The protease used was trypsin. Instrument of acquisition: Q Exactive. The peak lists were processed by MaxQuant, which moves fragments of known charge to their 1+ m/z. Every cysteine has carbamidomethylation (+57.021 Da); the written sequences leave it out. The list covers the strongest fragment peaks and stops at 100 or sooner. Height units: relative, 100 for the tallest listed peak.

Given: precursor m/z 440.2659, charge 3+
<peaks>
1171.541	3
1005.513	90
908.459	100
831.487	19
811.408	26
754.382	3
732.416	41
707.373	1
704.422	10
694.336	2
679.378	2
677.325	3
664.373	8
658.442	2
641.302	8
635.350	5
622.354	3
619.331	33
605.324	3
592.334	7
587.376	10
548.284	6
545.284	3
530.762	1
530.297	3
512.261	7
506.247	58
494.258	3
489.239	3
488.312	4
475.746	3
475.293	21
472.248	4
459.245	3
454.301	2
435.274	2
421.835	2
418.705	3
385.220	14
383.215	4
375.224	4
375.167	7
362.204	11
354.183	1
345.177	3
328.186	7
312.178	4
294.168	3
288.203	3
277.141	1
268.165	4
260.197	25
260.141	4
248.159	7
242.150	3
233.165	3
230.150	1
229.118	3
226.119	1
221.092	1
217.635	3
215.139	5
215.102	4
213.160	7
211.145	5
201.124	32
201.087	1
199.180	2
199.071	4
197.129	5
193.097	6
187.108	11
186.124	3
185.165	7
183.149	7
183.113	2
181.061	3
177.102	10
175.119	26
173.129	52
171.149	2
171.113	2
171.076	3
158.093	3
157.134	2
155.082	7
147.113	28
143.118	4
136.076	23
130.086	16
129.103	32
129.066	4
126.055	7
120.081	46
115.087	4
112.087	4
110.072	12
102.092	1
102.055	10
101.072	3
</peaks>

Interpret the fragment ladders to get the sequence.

The neutral mass of the precursor (m/z 440.2659, 3+) is 1317.776 Da.

With water plus a proton (19.018) as the starting point, the y ladder from the C-terminus reads:
y1 147.113: +128.095 = K
y2 260.197: +113.084 = L/I
y3 375.224: +115.027 = D
y4 488.312: +113.088 = L/I
y5 587.376: +99.064 = V
MH+ exceeds the last y ion by 731.41, corresponding to an unread stretch

The b ladder begins at 1.007 (a proton) and is read from the N-terminus:
b2 294.168: +293.161 = a gap, perhaps H + R
b4 506.247: +212.079 = a gap, perhaps D + P
b5 619.331: +113.084 = L/I
b6 732.416: +113.085 = L/I
b7 831.487: +99.071 = V

Together the steps give [gap 293.161][gap 212.079]LLVLDLK, with each open stretch written as its mass. I and L are not distinguished.

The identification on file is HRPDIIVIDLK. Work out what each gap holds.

293.161 = HR (calculated 293.160)
212.079 = PD (calculated 212.080)
The peptide's calculated mass is 1317.777 Da.

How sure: 99%
Matched peaks: imm H = 110.072, imm R-NH3 = 112.087, y1-H2O = 129.103, y1-NH3 = 130.086, y1 = 147.113, b3-H2O(2+) = 187.108, y2 = 260.197, b2-NH3 = 277.141, b2 = 294.168, VID internal = 328.186, y3 = 375.224, y4 = 488.312, b4 = 506.247, b9(2+) = 530.297, y5 = 587.376, b5 = 619.331, a6 = 704.422, b6 = 732.416, b7 = 831.487